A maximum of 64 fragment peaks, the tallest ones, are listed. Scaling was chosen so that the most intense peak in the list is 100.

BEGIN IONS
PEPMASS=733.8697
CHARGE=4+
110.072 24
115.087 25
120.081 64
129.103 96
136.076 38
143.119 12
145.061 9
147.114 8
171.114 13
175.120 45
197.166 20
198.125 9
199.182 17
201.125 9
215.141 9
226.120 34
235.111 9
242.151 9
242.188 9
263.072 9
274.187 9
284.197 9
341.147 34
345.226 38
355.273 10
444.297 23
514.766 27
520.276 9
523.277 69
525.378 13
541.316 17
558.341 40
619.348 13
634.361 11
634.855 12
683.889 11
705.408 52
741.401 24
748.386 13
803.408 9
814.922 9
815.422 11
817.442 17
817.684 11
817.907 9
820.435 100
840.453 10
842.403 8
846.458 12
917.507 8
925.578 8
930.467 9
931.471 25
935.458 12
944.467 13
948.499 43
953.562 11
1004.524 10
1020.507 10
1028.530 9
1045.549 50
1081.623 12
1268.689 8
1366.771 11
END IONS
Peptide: KIIGIFSGHQWVDM[+15.9949]N[+0.9840]GSPQDFNVAVR
Posterior probability: 0.95
PTMs: oxidation on M14 and deamidation on N15
Chemical formula: C131H198N36O39S
Error: +5.4 ppm
Bond coverage: 19 of 25
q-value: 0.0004
Protein: Serine protease 23 (PRSS23, O95084)
Neutral mass: 2931.450 Da
Peak identities: {"Imm-H": 110.07, "Imm-F": 120.08, "internal IG-CO": 143.12, "internal SG": 145.06, "internal IG": 171.11, "y1": 175.12, "internal PQ-CO": 198.13, "internal PQ": 226.12, "internal FS": 235.11, "b2": 242.19, "internal DM[+15.9949]": 263.07, "y2": 274.19, "internal IIG": 284.20, "internal PQD": 341.15, "y3": 345.23, "b3": 355.27, "y4": 444.30, "y9-NH3 2+": 514.77, "y9 2+": 523.28, "b5": 525.38, "b10 2+": 541.32, "y5": 558.34, "b11 2+": 634.36, "b12 2+": 683.89, "y6": 705.41, "b13 2+": 741.40, "y7-NH3": 803.41, "b14 2+": 814.92, "b14 2+ M+1": 815.42, "y7": 820.44, "y8-NH3": 931.47, "y25 3+": 935.46, "b17 2+": 944.47, "y8": 948.50, "b9": 953.56, "y9-NH3": 1028.53, "y9": 1045.55, "b10": 1081.62, "b12": 1366.77}

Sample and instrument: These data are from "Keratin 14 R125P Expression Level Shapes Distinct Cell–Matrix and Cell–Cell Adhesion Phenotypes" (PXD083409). The sample was sourced from Homo sapiens. Conditions of this sample: material: integrin adhesion complexes from keratinocytes; time: 72 h culture; extract: DTBP-crosslinked integrin adhesion complex isolation, in-gel trypsin digestion. Protease: trypsin. Acquisition instrument: Q Exactive HF.